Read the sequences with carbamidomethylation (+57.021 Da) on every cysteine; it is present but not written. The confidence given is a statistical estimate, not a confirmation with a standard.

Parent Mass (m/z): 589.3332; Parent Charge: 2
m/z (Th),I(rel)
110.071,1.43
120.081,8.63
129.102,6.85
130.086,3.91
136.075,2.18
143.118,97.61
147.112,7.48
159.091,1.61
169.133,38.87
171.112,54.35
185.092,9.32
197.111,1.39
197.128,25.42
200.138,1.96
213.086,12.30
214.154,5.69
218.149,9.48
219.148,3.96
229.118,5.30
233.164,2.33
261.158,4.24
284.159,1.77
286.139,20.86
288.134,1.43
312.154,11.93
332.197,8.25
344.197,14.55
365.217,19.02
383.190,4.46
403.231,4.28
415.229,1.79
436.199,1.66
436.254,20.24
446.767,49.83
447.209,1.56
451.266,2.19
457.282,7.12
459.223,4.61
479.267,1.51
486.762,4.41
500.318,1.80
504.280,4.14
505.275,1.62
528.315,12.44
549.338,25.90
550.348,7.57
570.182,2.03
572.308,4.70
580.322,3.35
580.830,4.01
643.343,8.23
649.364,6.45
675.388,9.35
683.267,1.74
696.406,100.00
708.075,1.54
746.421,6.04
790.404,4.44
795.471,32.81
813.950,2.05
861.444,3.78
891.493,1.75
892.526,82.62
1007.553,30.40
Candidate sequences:
1) GLDPVFLAFAK - confident, 99%
Protein: CST complex subunit STN1 (STN1, Q9H668); Position in protein: 18-28; Taxon: Homo sapiens; Measured neutral mass: 1176.652 Da
Annotation: y1+ 147.112; y2+ 218.149; y3+ 365.217; y4+ 436.254; y5+ 549.338; y6+ 696.406; y7+ 795.471; y8+ 892.526; y8++ 446.767; y9+ 1007.553; y9++ 504.280; b2+ 171.112; b3+ 286.139; b4+ 383.190; y1-H2O+ 129.102; y1-NH3+ 130.086; y2-H2O+ 200.138; a2+ 143.118; precursor-H2O++ 580.322; int PV-CO 169.133; int DP-CO 185.092; int PV 197.128; int DP 213.086; int LD 229.118; int FL-CO 233.164; int FL 261.158; int DPV 312.154; int FLA 332.197; int PVF 344.197; int LAFA 403.231; int PVFL 457.282; int DPVF 459.223; int FLAF 479.267; int PVFLA 528.315; int PVFLAF 675.388; imm. F 120.081

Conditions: The sample analysed here came from Homo sapiens. These are HCD spectra.